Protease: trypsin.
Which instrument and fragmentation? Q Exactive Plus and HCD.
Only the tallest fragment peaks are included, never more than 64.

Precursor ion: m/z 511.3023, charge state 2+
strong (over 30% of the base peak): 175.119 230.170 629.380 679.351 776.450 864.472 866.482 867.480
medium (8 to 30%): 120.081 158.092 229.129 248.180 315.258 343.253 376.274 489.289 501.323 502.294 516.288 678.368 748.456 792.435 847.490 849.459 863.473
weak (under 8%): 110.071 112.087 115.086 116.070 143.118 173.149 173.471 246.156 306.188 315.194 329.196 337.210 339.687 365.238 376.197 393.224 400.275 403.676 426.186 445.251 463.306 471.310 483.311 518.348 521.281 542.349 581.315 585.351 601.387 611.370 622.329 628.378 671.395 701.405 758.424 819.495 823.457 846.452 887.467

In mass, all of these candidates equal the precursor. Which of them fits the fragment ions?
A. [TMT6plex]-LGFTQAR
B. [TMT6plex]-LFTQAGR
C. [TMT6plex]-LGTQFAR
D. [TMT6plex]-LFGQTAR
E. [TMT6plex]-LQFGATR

Answer: C
For the b and y ions, the match counts are 8 for A, 4 for B, 12 for C, 6 for D and 5 for E.

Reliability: 99%
Peak annotations:
b4+: 629.380
y1+: 175.119
intact tag: 230.170
b5+: 776.450
y6+: 679.351
imm F: 120.081
b6+: 847.490
b3+: 501.323
a5+: 748.456
y1-NH3+: 158.092
y2-NH3+: 229.129
b1+: 343.253
a1+: 315.258
p-H2O++: 502.294
a4+: 601.387
y3-NH3+: 376.197
b2+: 400.275
imm R-NH3: 112.087
a6+: 819.495
b3-H2O+: 483.311
y5+: 622.329
y2+: 246.156
b4-H2O+: 611.370
y4+: 521.281
y3+: 393.224